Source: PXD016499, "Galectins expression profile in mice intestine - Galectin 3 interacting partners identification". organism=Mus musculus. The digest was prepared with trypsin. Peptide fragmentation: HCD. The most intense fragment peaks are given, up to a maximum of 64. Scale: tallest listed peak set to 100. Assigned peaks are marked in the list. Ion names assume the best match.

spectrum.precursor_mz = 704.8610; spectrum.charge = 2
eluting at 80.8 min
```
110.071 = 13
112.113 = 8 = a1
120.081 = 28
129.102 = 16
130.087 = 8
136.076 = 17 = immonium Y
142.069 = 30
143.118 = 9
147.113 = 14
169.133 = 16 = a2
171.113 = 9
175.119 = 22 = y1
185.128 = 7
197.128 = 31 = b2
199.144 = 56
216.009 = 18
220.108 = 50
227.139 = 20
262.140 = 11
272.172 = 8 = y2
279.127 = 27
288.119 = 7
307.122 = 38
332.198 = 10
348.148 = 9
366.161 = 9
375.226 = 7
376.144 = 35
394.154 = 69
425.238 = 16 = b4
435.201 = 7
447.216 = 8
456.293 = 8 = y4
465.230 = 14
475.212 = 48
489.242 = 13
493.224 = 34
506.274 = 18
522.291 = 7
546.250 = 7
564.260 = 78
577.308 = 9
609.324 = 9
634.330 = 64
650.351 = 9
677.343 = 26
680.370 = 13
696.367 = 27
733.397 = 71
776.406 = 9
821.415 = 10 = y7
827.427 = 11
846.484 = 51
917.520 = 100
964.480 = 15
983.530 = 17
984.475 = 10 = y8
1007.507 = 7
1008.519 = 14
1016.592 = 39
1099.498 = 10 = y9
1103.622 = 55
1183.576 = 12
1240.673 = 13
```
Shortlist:
1) [Delta:H(2)C(2)]-LGLDYSYDLAPR - 0.35